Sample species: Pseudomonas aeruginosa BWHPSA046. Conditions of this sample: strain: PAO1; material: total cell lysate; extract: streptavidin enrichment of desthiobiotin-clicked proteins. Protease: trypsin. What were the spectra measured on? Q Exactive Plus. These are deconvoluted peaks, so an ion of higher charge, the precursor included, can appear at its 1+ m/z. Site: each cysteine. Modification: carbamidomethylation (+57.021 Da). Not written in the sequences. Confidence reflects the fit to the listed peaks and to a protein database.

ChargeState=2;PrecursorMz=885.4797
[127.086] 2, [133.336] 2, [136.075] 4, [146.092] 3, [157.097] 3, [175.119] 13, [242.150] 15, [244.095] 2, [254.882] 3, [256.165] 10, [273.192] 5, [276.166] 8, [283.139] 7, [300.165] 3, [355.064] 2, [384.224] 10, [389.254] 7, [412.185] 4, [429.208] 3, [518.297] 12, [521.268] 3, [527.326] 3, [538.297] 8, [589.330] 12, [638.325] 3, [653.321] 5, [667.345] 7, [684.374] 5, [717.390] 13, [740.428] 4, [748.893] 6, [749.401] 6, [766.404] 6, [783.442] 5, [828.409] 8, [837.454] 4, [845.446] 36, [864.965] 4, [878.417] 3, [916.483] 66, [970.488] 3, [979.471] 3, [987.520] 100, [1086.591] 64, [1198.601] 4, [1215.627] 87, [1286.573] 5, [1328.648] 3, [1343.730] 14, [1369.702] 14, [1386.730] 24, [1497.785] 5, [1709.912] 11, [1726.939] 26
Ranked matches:
* AALQK[Carbamyl]EVAAQQAELTR 0.90
PTMs: carbamylation on K5; Molecular formula: C74H128N24O26; Precursor mass error: +1.0 ppm; Protein match: B-type flagellin (fliC, P72151); Organism: Pseudomonas aeruginosa; Order not fixed by the main ion series: A1-L3
Ions assigned: y1 (175.119) | LQ internal (242.150) | b3 (256.165) | y2 (276.166) | QK[Carbamyl] internal (300.165) | b4 (384.224) | y3 (389.254) | QK[Carbamyl]E internal (429.208) | y4 (518.297) | b5-NH3 (538.297) | y5 (589.330) | b6-NH3 (667.345) | b6 (684.374) | y6 (717.390) | y13-H2O++ (748.893) | y13-H2O++ M+1 (749.401) | b7-NH3 (766.404) | b7 (783.442) | b8-NH3 (837.454) | y7 (845.446) | y8 (916.483) | y9-NH3 (970.488) | y9 (987.520) | y10 (1086.591) | y11-NH3 (1198.601) | y11 (1215.627) | y12-NH3 (1369.702) | y12 (1386.730)